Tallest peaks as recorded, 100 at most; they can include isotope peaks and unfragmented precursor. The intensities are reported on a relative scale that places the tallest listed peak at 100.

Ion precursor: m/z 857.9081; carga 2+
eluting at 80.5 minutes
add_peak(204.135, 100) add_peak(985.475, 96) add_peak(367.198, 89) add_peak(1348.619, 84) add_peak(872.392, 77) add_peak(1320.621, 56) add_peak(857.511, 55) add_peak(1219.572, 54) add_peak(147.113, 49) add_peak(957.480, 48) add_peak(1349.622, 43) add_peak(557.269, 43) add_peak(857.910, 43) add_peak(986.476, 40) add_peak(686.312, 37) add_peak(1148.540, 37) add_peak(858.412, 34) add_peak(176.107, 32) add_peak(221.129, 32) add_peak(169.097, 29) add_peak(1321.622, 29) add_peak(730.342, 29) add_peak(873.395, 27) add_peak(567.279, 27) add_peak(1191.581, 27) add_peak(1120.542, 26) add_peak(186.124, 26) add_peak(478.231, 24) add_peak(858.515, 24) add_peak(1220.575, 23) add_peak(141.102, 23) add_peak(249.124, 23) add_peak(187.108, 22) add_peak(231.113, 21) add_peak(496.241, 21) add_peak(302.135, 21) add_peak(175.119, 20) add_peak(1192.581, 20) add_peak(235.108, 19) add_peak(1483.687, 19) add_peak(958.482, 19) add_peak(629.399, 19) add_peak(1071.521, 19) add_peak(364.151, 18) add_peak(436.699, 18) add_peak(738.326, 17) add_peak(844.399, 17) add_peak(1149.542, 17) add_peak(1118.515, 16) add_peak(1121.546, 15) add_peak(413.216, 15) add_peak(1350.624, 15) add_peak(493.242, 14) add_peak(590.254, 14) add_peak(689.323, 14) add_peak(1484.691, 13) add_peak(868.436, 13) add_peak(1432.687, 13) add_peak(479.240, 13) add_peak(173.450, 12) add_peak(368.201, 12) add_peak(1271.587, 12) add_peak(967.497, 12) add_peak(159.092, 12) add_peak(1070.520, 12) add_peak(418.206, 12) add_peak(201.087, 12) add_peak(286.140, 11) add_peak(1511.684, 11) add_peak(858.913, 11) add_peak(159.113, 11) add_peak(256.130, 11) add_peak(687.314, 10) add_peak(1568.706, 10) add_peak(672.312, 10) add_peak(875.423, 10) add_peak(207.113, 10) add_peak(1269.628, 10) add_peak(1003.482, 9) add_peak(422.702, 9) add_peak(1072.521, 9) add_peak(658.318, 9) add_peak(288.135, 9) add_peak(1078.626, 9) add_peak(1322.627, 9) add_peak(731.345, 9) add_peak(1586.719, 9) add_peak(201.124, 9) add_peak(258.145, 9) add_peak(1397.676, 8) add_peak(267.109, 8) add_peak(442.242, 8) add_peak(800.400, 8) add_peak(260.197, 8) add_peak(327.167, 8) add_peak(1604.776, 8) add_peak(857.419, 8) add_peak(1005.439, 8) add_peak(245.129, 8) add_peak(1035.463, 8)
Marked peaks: 147.113 -> y1 +K | 204.135 -> y2 +G | 367.198 -> y3 +Y | 496.241 -> y4 +E | 567.279 -> y5 +A | 730.342 -> y6 +Y | 442.242 -> b4 | 557.269 -> b5 +D | 686.312 -> b6 +E | 872.392 -> b7 +W | 436.699 -> b7^2 | 985.475 -> b8 +I | 493.242 -> b8^2 | 1148.540 -> b9 +Y | 1219.572 -> b10 +A | 1348.619 -> b11 +E | 1511.684 -> b12 +Y | 1568.706 -> b13 +G | 186.124 -> y2-H2O | 187.108 -> y2-NH3 | 478.231 -> y4-H2O | 413.216 -> y7-H2O^2 | 658.318 -> a6 | 844.399 -> a7 | 957.480 -> a8 | 1120.542 -> a9 | 1191.581 -> a10 | 1320.621 -> a11 | 1483.687 -> a12 | 857.910 -> parent^2 | 201.087 -> int AE | 207.113 -> int YA-CO | 235.108 -> int YA | 364.151 -> int YAE | 159.092 -> W immonium | 368.201 -> y3+i | 687.314 -> b6+i | 731.345 -> y6+i | 858.412 -> parent^2+i | 858.913 -> parent^2+2i | 873.395 -> b7+i | 958.482 -> a8+i | 986.476 -> b8+i | 1121.546 -> a9+i | 1149.542 -> b9+i | 1192.581 -> a10+i | 1220.575 -> b10+i | 1321.622 -> a11+i | 1322.627 -> a11+2i | 1349.622 -> b11+i | 1350.624 -> b11+2i | 1484.691 -> a12+i
ID: LGRDDEWIYAEYGK 99%
PTMs: none
Calculated monoisotopic mass: 1713.7999 Da
Mass error: +1.0 ppm
Matched intensity: 69%
Bond coverage: 10 of 13
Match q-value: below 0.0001
Protein: Tetratricopeptide repeat protein (HMPREF0397_0477, D5RB92)
Measured neutral mass: 1713.802 Da
Order not shown by the fragments: L1-D4

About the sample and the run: Species sampled: Fusobacterium nucleatum subsp. nucleatum ATCC 23726. Sample details: strain: ATCC 23726; material: cells; genome: NZ_CP028109.1. The protease used was trypsin. Fragment spectra were generated by HCD and measured on Orbitrap Fusion.